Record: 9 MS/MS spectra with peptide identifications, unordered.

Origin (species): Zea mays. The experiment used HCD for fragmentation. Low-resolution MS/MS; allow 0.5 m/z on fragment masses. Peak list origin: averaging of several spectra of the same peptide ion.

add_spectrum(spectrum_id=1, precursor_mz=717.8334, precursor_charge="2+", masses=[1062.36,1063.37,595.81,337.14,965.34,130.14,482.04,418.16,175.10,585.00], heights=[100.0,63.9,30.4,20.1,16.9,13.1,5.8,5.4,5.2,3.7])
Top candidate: EDKPAETTESAEK - high
Annotation: 965.34 [y9], 1062.36 [y10], 595.81 [y11(2+)], 130.14 [y1-NH3], 1063.37 [y10 isotope]

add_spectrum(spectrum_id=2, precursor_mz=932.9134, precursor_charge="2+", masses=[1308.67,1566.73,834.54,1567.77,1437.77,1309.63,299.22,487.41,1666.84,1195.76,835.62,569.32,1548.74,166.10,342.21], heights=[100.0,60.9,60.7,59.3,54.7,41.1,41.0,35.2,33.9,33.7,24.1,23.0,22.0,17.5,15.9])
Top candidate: AQVEEDEDDEFAQIAR - high
Annotation: 487.41 [y4], 834.54 [y7], 1308.67 [y11], 1437.77 [y12], 1566.73 [y13], 299.22 [b3], 342.21 [y3-NH3], 1548.74 [y13-H2O], 835.62 [y7 isotope], 1309.63 [y11 isotope], 1567.77 [y13 isotope]

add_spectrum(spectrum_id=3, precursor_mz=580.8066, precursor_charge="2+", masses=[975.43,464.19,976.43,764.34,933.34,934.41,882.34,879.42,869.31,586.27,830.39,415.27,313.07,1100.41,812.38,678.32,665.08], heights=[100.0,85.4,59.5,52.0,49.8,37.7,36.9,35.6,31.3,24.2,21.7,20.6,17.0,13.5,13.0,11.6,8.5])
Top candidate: ANPNNSVIGFK - high
Annotation: 464.19 [y4], 764.34 [y7], 975.43 [y9], 976.43 [y9 isotope]

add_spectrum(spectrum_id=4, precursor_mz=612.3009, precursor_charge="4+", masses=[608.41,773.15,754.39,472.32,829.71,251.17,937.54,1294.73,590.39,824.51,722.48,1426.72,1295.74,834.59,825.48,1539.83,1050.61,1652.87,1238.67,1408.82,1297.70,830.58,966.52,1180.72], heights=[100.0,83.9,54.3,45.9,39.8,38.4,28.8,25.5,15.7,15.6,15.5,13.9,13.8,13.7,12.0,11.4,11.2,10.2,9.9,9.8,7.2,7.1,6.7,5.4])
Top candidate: DAGMDWIIHLDTDELIHPAGAR - high
Annotation: 608.41 [y6], 834.59 [y8], 1294.73 [y12], 773.15 [y14(2+)], 829.71 [y15(2+)], 754.39 [y20(3+)], 472.32 [b5-H2O], 590.39 [y11(2+) or y6-H2O], 1295.74 [y12 isotope]

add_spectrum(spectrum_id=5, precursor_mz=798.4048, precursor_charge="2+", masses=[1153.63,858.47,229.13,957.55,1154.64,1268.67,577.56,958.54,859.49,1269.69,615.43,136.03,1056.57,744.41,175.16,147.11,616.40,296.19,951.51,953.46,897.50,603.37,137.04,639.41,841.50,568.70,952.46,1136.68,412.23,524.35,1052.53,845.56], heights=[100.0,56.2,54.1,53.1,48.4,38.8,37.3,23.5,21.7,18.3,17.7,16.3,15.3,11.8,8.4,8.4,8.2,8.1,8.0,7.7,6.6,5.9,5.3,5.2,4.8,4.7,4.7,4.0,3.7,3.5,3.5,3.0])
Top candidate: DLVDPVVNEQGSAPR - very high
Annotation: 175.16 [y1], 615.43 [y6], 744.41 [y7], 858.47 [y8], 957.55 [y9], 1056.57 [y10], 1153.63 [y11], 577.56 [y11(2+)], 1268.67 [y12], 229.13 [b2], 639.41 [b6], 412.23 [y4-H2O], 841.50 [y8-NH3], 1136.68 [y11-NH3], 953.46 [a9], 616.40 [y6 isotope], 859.49 [y8 isotope], 958.54 [y9 isotope], 1154.64 [y11 isotope], 1269.69 [y12 isotope]

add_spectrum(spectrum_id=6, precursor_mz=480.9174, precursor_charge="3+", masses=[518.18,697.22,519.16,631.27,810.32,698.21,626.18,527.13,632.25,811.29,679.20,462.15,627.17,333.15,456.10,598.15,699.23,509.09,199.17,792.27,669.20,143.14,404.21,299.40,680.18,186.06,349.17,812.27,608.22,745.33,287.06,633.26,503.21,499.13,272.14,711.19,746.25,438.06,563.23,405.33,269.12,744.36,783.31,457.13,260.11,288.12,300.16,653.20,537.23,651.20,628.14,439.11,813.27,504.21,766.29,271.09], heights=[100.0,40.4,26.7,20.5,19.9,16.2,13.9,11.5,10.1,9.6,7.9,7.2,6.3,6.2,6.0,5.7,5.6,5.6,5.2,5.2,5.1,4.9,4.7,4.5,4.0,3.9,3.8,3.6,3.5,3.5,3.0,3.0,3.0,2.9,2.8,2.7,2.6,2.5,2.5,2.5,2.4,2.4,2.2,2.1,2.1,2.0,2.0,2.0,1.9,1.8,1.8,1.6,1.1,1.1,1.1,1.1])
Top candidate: C[+57.0215]GHTAVALIGGATGR - very high
Annotation: 333.15 [y3], 404.21 [y4], 518.18 [y6], 631.27 [y7], 744.36 [y8], 456.10 [b4], 527.13 [b5], 626.18 [b6], 697.22 [b7], 349.17 [b7(2+)], 810.32 [b8], 462.15 [b9(2+)], 438.06 [b4-H2O], 509.09 [b5-H2O], 608.22 [b6-H2O], 679.20 [b7-H2O], 792.27 [b8-H2O], 457.13 [b4 isotope], 627.17 [b6 isotope], 632.25 [y7 isotope], 680.18 [b7-H2O isotope], 698.21 [b7 isotope], 811.29 [b8 isotope]

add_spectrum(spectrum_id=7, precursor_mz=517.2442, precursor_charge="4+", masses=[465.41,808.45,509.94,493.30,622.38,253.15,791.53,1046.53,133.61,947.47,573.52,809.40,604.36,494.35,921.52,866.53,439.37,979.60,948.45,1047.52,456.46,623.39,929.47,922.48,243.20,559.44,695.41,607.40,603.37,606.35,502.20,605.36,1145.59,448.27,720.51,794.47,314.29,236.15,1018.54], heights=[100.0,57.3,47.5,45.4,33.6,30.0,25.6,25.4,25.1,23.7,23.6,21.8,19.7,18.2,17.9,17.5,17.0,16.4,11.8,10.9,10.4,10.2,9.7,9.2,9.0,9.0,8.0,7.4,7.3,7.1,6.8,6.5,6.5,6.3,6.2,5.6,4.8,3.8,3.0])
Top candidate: DHGGVHDGTAVVLWEWC[+57.0215]K - high
Annotation: 493.30 [y3], 622.38 [y4], 808.45 [y5], 921.52 [y6], 253.15 [b2], 603.37 [b6], 947.47 [b10], 1046.53 [b11], 1145.59 [b12], 573.52 [b12(2+)], 604.36 [y4-H2O], 236.15 [b2-NH3], 448.27 [b5-H2O], 929.47 [b10-H2O], 465.41 [b10-H2O(2+)], 1018.54 [a11], 494.35 [y3 isotope], 605.36 [y4-H2O isotope], 623.39 [y4 isotope], 809.40 [y5 isotope], 922.48 [y6 isotope], 948.45 [b10 isotope], 1047.52 [b11 isotope]

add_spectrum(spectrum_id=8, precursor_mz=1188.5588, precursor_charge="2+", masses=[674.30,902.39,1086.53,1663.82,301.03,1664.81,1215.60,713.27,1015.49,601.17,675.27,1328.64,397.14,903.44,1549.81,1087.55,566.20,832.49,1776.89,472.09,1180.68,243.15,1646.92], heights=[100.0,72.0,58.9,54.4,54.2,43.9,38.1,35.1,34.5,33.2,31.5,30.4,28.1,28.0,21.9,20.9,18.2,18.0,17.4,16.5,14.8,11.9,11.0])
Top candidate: [+42.0106]-AGNEWIN[+0.9840]GYLEAILDSHTSSR - high
Annotation: 674.30 [y6], 902.39 [y8], 1015.49 [y9], 1086.53 [y10], 1215.60 [y11], 1328.64 [y12], 1663.82 [y15], 832.49 [y15(2+)], 1776.89 [y16], 713.27 [b6], 397.14 [b4-NH3], 675.27 [y6 isotope], 903.44 [y8 isotope], 1087.55 [y10 isotope], 1664.81 [y15 isotope]

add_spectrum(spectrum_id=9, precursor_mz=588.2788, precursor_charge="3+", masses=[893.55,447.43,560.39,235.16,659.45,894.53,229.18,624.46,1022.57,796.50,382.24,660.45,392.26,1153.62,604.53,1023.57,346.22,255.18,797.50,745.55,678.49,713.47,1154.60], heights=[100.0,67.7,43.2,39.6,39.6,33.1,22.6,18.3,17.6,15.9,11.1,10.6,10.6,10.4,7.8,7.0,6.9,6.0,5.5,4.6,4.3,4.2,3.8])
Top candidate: DLYAFMEPHVSSNPR - very high
Annotation: 560.39 [y5], 659.45 [y6], 796.50 [y7], 893.55 [y8], 447.43 [y8(2+)], 1022.57 [y9], 1153.62 [y10], 229.18 [b2], 392.26 [b3], 255.18 [y2-NH3], 713.47 [a6], 660.45 [y6 isotope], 797.50 [y7 isotope], 894.53 [y8 isotope], 1023.57 [y9 isotope], 1154.60 [y10 isotope]